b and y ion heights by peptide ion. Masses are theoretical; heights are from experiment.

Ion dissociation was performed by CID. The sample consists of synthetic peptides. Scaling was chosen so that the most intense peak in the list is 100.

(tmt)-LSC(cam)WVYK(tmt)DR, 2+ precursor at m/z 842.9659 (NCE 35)
343.25	11	b1+
430.29	6	b2+
548.31	2	y6++
590.32	9	b3+
628.33	3	y7++
647.40	4	y3+
671.84	2	y8++
698.40	6	b7++
755.91	100	b8++
776.40	12	b4+
810.47	74	y4+
875.46	14	b5+
909.54	9	y5+
1038.53	5	b6+
1095.61	9	y6+
1255.65	10	y7+
1342.68	25	y8+
1395.79	1	b7+
1510.81	80	b8+

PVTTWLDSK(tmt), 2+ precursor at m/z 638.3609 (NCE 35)
197.13	4	b2+
298.18	11	b3+
376.28	26	y1+
399.22	8	b4+
439.25	5	y5++
463.31	51	y2+
489.78	3	y6++
540.30	15	y7++
578.33	79	y3+
585.30	25	b5+
589.83	4	y8++
691.42	100	y4+
698.39	21	b6+
813.41	24	b7+
877.50	41	y5+
900.45	8	b8+
978.55	20	y6+
1079.59	24	y7+

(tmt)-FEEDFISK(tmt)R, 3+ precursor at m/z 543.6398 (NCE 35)
175.12	2	y1+
377.24	1	b1+
440.28	100	y5++
497.80	9	y6++
506.28	3	b2+
562.32	4	y7++
626.84	1	y8++
635.32	5	b3+
727.90	8	b8++
750.35	52	b4+
897.42	5	b5+